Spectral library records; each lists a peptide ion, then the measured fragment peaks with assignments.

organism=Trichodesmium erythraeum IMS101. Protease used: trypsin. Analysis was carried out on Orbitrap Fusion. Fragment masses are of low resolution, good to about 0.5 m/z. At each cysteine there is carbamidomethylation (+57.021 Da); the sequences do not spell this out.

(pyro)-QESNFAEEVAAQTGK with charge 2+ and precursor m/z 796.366
147.0 <16%> y1
159.0 <17%>
185.0 <19%>
202.0 <46%>
204.1 <18%> y2
241.0 <24%> b2
284.0 <15%>
304.1 <15%>
305.1 <44%> y3
318.0 <17%>
327.1 <16%>
330.1 <14%>
379.0 <15%>
386.2 <23%>
397.1 <19%>
398.2 <18%>
399.1 <14%>
414.1 <22%> a4
415.0 <15%>
416.1 <32%> y4-NH3
417.1 <14%>
424.1 <39%> b4-H2O
429.2 <15%>
430.2 <19%>
433.2 <28%> y4
440.2 <16%>
442.1 <43%> b4
443.1 <21%>
459.2 <14%>
477.0 <15%>
500.2 <14%>
504.2 <39%> y5
517.3 <21%>
526.2 <26%>
544.1 <17%>
545.3 <15%>
555.2 <17%>
556.2 <18%>
561.1 <23%> a5
564.9 <15%>
571.2 <15%> b5-H2O
572.1 <30%> b5-NH3
575.2 <61%> y6
576.3 <25%> y6 13C
585.3 <19%>
587.2 <19%>
589.1 <100%> b5
590.2 <54%>
591.1 <22%>
592.2 <16%>
602.2 <27%>
603.2 <16%>
606.2 <14%>
641.0 <17%>
642.3 <25%>
648.0 <16%>
652.3 <15%>
654.3 <20%>
655.0 <16%>
659.2 <14%>
659.6 <24%>
661.1 <17%>
690.1 <22%>
690.4 <26%>
702.4 <19%>
709.9 <27%>
719.6 <14%>
721.3 <38%>
727.4 <17%>
729.4 <15%>
744.2 <35%>
749.2 <16%>
750.6 <21%>
761.1 <28%>
763.3 <19%>
785.8 <28%>
788.3 <15%>
789.3 <15%> b7
803.3 <27%> y8
814.2 <30%>
815.3 <47%>
816.3 <38%>
817.3 <18%>
828.4 <36%>
900.1 <23%>
903.9 <21%>
913.2 <42%>
914.4 <40%>
915.4 <39%>
931.9 <17%>
932.3 <26%> y9
943.8 <22%>
972.2 <25%>
1003.4 <49%> y10
1005.4 <14%>
1029.4 <21%>
1031.4 <17%>
1077.3 <20%>
1099.4 <17%>
1246.5 <18%>
Est. probability: 99%

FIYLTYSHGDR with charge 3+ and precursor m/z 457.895
128.6 <13%>
129.1 <30%>
130.1 <23%>
136.0 <100%> imm(Y)
147.1 <15%>
157.1 <23%> y1-H2O
173.1 <27%>
174.1 <15%>
175.1 <27%> y1
183.1 <16%>
187.0 <17%>
199.1 <13%>
200.0 <25%>
201.1 <50%>
213.1 <12%>
215.1 <14%>
218.1 <28%>
225.1 <17%>
226.0 <12%>
228.1 <12%>
229.2 <13%>
231.1 <15%>
233.1 <48%> a2
234.1 <13%>
243.1 <11%>
244.1 <17%>
249.0 <38%>
249.9 <11%>
265.0 <12%>
272.1 <20%> y2-H2O
275.9 <14%>
277.1 <23%>
286.1 <16%> y5^2
295.3 <13%>
304.6 <16%>
323.0 <16%>
327.1 <14%>
328.2 <17%>
333.0 <23%>
334.1 <11%>
339.1 <16%>
341.2 <22%>
344.1 <13%>
347.1 <25%> y3
348.2 <13%>
355.0 <15%>
356.0 <19%>
357.1 <15%>
359.2 <17%>
362.0 <20%>
367.0 <35%>
394.9 <27%>
398.1 <12%>
398.8 <12%>
410.2 <22%>
415.1 <20%>
415.9 <12%>
417.9 <24%>
419.1 <13%>
439.1 <11%>
451.2 <14%>
469.2 <11%>
473.1 <12%>
484.2 <19%> y4
506.0 <12%>
511.3 <21%>
513.7 <16%>
517.1 <13%>
518.2 <32%>
523.7 <21%>
524.7 <11%>
531.3 <23%>
532.1 <17%>
541.2 <14%>
546.1 <12%>
571.2 <50%> y5
572.1 <14%> y5 13C
573.3 <13%>
580.2 <18%>
585.2 <15%>
585.7 <13%>
591.1 <23%>
597.8 <13%>
602.3 <13%>
620.2 <14%>
620.7 <18%>
630.3 <17%>
655.3 <24%>
669.3 <12%>
687.3 <38%>
701.3 <28%>
715.3 <23%>
716.4 <18%>
734.2 <44%> y6
735.3 <28%>
835.3 <56%> y7
835.8 <18%>
836.3 <53%>
948.3 <14%> y8
1021.3 <13%>
Est. probability: 99%

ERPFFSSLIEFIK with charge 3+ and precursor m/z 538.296
129.1 <8%>
130.1 <10%>
137.2 <7%>
137.7 <8%>
147.0 <21%> y1
149.0 <4%>
157.0 <4%>
173.1 <12%>
199.0 <10%>
201.1 <7%>
215.0 <8%>
217.1 <10%>
224.1 <6%>
227.1 <11%>
233.1 <8%>
242.2 <5%>
243.1 <30%> y2-NH3
249.0 <5%>
251.5 <11%>
252.0 <5%>
260.1 <19%> y2
269.0 <20%> b2-NH3 or y4^2
270.1 <8%>
277.1 <13%>
281.0 <10%>
286.1 <19%> b2
299.0 <9%>
300.0 <6%>
300.9 <6%>
302.5 <5%>
314.1 <5%>
325.1 <14%> y5^2
339.1 <9%> b5^2
356.1 <11%>
364.5 <5%>
365.1 <9%> b3-H2O
373.1 <5%>
373.6 <5%>
390.1 <25%>
391.1 <8%>
392.2 <4%>
394.5 <5%>
407.2 <38%> y3
408.1 <20%>
415.0 <6%>
416.9 <10%>
425.1 <6%>
441.9 <5%>
443.1 <9%>
444.1 <4%>
450.6 <4%>
475.3 <6%>
485.2 <4%>
502.2 <25%> a4
503.2 <17%>
504.2 <4%>
512.2 <25%> b4-H2O
513.2 <11%>
518.2 <11%> y4-H2O
519.2 <6%>
520.1 <4%>
530.2 <87%> b4
530.6 <6%>
531.3 <18%>
536.2 <44%> y4
572.2 <12%>
590.2 <7%>
599.2 <4%>
631.3 <4%> y5-H2O
649.2 <100%> y5
650.3 <31%> y5 13C
659.2 <7%> b5-H2O
660.2 <4%>
677.2 <36%> b5 or b11^2
678.2 <12%>
736.3 <13%>
737.4 <6%>
746.3 <22%> b6-H2O
747.3 <13%> b6-H2O 13C
762.4 <25%> y6
763.3 <14%> y6 13C
764.3 <18%> b6
805.3 <5%>
815.2 <5%>
823.3 <14%>
824.4 <9%>
833.3 <44%> b7-H2O
834.4 <18%> b7-H2O 13C
849.3 <16%> y7
850.3 <6%> y7 13C
851.3 <37%> b7
852.3 <19%> b7 13C
853.3 <6%>
919.5 <6%> y8-NH3
934.3 <5%>
936.4 <20%> y8
937.4 <15%> y8 13C
946.4 <5%> b8-H2O
964.4 <12%> b8
965.4 <5%> b8 13C
Est. probability: 99%

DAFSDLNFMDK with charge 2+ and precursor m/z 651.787
129.0 <15%> y1-H2O
130.2 <15%>
136.0 <49%>
137.4 <25%>
147.1 <15%> y1
159.0 <60%> a2
171.0 <13%>
175.0 <17%>
185.1 <15%>
187.0 <33%> b2
199.0 <15%>
201.0 <32%>
207.0 <12%>
229.0 <17%>
233.1 <13%>
234.1 <18%>
235.0 <21%>
244.1 <12%>
251.1 <13%>
260.1 <13%>
262.1 <54%> y2
270.0 <12%>
279.0 <17%>
288.1 <14%>
289.1 <28%>
332.2 <13%>
341.0 <19%>
342.0 <14%>
343.1 <26%>
347.0 <18%>
355.0 <33%>
358.9 <14%>
375.1 <14%>
381.1 <12%>
386.1 <12%>
387.2 <13%>
393.1 <54%> y3
394.1 <18%> y3 13C
403.0 <16%> b4-H2O
413.0 <21%>
421.2 <12%> b4
430.2 <19%>
431.2 <14%>
432.4 <12%>
441.2 <14%>
443.2 <15%>
455.2 <12%>
457.1 <13%>
460.7 <14%>
467.2 <22%>
470.0 <12%>
472.2 <16%>
474.2 <17%>
481.0 <15%>
501.1 <14%>
503.7 <12%>
512.1 <14%>
514.2 <15%>
521.1 <13%>
540.1 <45%> y4
541.2 <27%>
544.2 <12%>
545.2 <12%>
549.2 <19%>
550.1 <17%>
558.2 <14%>
560.2 <19%>
570.3 <16%>
577.1 <24%>
588.1 <14%>
601.1 <15%>
604.7 <12%>
615.2 <13%>
616.3 <15%>
638.2 <13%>
644.3 <13%>
654.3 <56%> y5
655.2 <13%> y5 13C
679.3 <12%>
686.2 <15%>
753.3 <27%>
754.2 <29%>
755.4 <12%>
767.2 <67%> y6
768.3 <22%> y6 13C
772.9 <13%>
792.3 <16%>
806.3 <14%>
849.4 <16%>
850.3 <27%>
873.3 <17%>
882.3 <33%> y7
883.3 <14%> y7 13C
886.3 <13%>
951.3 <14%> y8-H2O
969.3 <100%> y8
970.3 <43%> y8 13C
979.3 <13%>
1076.4 <22%>
1117.4 <12%>
Est. probability: 99%